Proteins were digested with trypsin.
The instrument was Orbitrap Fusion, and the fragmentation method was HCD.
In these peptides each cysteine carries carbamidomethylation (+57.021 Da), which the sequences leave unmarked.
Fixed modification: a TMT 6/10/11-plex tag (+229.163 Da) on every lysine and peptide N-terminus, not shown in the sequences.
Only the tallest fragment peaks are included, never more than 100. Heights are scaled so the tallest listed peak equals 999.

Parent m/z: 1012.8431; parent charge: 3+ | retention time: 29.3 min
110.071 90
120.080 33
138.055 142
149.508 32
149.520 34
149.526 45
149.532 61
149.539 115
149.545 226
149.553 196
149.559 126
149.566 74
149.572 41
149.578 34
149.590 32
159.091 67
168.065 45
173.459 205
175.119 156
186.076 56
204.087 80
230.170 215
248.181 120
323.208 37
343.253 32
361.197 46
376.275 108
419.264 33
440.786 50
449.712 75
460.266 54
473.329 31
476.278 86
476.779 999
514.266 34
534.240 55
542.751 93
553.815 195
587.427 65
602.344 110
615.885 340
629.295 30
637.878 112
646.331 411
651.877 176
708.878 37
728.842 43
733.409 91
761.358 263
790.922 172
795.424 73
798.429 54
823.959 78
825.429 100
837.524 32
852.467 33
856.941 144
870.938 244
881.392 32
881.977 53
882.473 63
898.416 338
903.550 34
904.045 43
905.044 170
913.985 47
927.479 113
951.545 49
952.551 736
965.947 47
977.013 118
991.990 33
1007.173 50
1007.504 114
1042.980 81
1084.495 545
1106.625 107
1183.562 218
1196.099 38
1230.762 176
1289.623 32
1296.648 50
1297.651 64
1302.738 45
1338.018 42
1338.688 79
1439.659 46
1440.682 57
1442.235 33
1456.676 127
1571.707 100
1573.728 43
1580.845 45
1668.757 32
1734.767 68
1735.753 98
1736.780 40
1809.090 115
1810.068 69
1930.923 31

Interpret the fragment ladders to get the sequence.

Neutral mass 3035.507 Da (precursor m/z 1012.8431, 3+).

y series from the C-terminal end, starting value H2O + H+ (19.018):
y1 175.119: +156.101 = R
y2 361.197: +186.078 = W
y3 460.266: +99.069 = V
y(n) 646.331: +186.065 = a gap consistent with W, or A + D, or E + G
y(n) 761.358: +115.027 = D
y(n) 898.416: +137.058 = H
y(n) 1084.495: +186.079 = W
y(n) 1183.562: +99.067 = V
y(n) 1296.648: +113.086 = L/I
y(n) 1456.676: +160.028 = C(+57.02)
y(n) 1571.707: +115.031 = D
y(n) 1734.767: +163.060 = Y
From the final y ion to the full peptide (MH+): 1301.75 = a gap, not read here

b series, N-terminal end first, starting from the mass of a proton (1.007):
b1 587.427: +586.420 = K(+229.16) with the terminal +229.16
b3 837.524: +250.097 = a gap consistent with S + Y
b4 952.551: +115.027 = D
b6 1106.625: +154.074 = a gap consistent with G + P
b8 1302.738: +196.113 = a gap consistent with P + V
b10 1580.845: +278.107 = a gap consistent with D + Y, or F + M

Reading, N- to C-terminus: K<250.097>D<154.074><196.113>YDCLVWHD<186.065>VWR (unresolved stretches are given as masses). Mass does not tell L from I, so L stands for either.

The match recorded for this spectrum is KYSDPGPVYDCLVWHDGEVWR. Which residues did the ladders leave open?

250.097 = YS (calculated 250.095)
154.074 = PG (calculated 154.074)
196.113 = PV (calculated 196.121)
186.065 = GE (calculated 186.064)
Calculated mass 3035.501 Da; observed 3035.507 Da.

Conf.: high
Ion assignments: 110.071 immonium H, 159.091 immonium W, 175.119 y(1)+, 230.170 cleaved tag, 361.197 y(2)+, 419.264 b(3)++, 449.712 y(7)++, 460.266 y(3)+, 476.779 b(4)++, 514.266 internal PGPVY, 534.240 y(8)-NH3++, 542.751 y(8)++, 553.815 b(6)++, 587.427 b(1)+, 602.344 b(7)++, 629.295 internal PGPVYD, 646.331 y(5)+, 651.877 b(8)++, 728.842 y(11)++, 733.409 b(9)++, 761.358 y(6)+, 790.922 b(10)++, 837.524 b(3)+, 870.938 b(11)++, 881.392 y(7)-NH3+, 898.416 y(7)+, 927.479 b(12)++, 952.551 b(4)+, 965.947 y(15)++, 977.013 b(13)++, 1007.173 p-NH3+++, 1007.504 p-NH3+++ iso1, 1042.980 y(17)++, 1084.495 y(8)+, 1106.625 b(6)+, 1183.562 y(9)+, 1196.099 b(16)++, 1296.648 y(10)+, 1297.651 y(10)+ iso1, 1302.738 b(8)+, 1439.659 y(11)-NH3+, 1456.676 y(11)+, 1571.707 y(12)+, 1580.845 b(10)+, 1734.767 y(13)+